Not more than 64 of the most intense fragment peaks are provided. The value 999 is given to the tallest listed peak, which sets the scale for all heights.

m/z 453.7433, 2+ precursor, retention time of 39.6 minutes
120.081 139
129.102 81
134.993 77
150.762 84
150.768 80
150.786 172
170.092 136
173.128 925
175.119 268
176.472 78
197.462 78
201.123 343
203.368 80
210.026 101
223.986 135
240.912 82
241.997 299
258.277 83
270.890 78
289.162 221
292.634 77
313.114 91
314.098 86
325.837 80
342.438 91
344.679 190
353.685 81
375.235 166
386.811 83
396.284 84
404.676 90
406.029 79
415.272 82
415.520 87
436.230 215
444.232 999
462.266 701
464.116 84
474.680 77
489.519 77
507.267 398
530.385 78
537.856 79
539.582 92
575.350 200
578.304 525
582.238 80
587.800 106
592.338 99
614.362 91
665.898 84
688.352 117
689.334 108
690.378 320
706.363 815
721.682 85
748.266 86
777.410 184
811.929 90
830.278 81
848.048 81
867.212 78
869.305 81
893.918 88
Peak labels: 120.081: immonium F, 173.128: a2, 175.119: y1, 201.123: b2, 289.162: y3, 353.685: y7²⁺, 436.230: y4, 507.267: y5, 578.304: y6, 689.334: y7-NH3, 706.363: y7
What it could be:
* TVQAAFGGR | 99%
Calculated mass: 905.4719 Da; Error: +0.1 ppm; Matched intensity: 36%; Bond coverage: 6 of 8; Source protein: Uncharacterized protein (CHLRE_07g332300v5, A0A2K3DJX6); Species: Chlamydomonas reinhardtii

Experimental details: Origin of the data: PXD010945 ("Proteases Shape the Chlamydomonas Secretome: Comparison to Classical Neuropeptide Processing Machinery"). Derived from Chlamydomonas reinhardtii. Recorded for this sample: material: soluble secretome of mating gametes; extract: SDS-PAGE gel slice, tryptic digest. enzyme=trypsin. Instrument | Orbitrap Fusion.